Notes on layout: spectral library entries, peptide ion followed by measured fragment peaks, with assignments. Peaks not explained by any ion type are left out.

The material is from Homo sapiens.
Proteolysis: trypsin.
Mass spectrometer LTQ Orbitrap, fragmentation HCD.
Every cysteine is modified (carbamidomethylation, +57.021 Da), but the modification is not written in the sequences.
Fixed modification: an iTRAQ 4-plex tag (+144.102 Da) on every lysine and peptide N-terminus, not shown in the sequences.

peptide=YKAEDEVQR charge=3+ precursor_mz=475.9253
158.092 5 = y1-NH3
175.119 11 = y1
280.180 2 = a1
286.151 3 = y2-NH3
290.691 5 = b2++
303.177 3 = y2
308.175 3 = b1
326.208 10 = b3++
344.243 4 = KA internal
390.730 27 = b4++
402.246 21 = y3
439.238 6 = b5-H2O++
448.244 100 = b5++
469.921 10 = p-H2O+++
473.286 2 = KAE internal
512.765 23 = b6++
531.288 39 = y4
559.801 14 = y8++
562.298 3 = b7++
580.372 2 = b2
588.312 5 = KAED internal
626.328 4 = b8++
629.289 2 = y5-NH3
646.315 16 = y5
757.343 2 = y6-H2O
775.359 3 = y6
780.455 2 = b4
846.394 6 = y7
895.482 2 = b5
Certainty: 99%